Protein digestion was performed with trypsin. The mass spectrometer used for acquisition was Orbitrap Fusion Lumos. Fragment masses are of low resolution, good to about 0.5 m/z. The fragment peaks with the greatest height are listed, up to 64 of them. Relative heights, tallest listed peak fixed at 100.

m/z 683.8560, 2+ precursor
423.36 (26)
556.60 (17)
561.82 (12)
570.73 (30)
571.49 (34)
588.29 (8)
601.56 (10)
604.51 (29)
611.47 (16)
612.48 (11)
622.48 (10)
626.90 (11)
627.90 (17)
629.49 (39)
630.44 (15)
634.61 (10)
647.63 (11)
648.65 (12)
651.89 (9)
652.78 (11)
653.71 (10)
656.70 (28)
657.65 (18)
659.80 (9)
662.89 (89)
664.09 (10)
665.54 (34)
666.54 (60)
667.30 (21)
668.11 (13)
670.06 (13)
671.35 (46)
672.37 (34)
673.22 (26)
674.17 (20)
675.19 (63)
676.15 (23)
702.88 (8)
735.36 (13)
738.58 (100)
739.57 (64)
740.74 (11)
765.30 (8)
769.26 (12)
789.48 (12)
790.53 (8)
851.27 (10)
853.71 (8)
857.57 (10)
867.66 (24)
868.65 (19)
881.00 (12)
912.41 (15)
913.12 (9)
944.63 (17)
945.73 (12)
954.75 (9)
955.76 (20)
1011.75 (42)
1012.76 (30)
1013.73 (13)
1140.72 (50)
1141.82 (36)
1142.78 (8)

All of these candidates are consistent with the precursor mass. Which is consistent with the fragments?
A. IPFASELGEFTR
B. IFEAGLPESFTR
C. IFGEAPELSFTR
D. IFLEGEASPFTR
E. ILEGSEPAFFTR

ILEGSEPAFFTR, labeled E.

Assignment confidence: secure, 99%
Interpreted peaks: y3 (423.36), b6-18 (611.47), b6 (629.49), b6 iso1 (630.44), prec-18^2+ (675.19), y6 (738.58), y7 (867.66), b9 (944.63), b9 iso1 (945.73), y8 (954.75), y9 (1011.75), y9 iso1 (1012.76), y10 (1140.72), y10 iso1 (1141.82)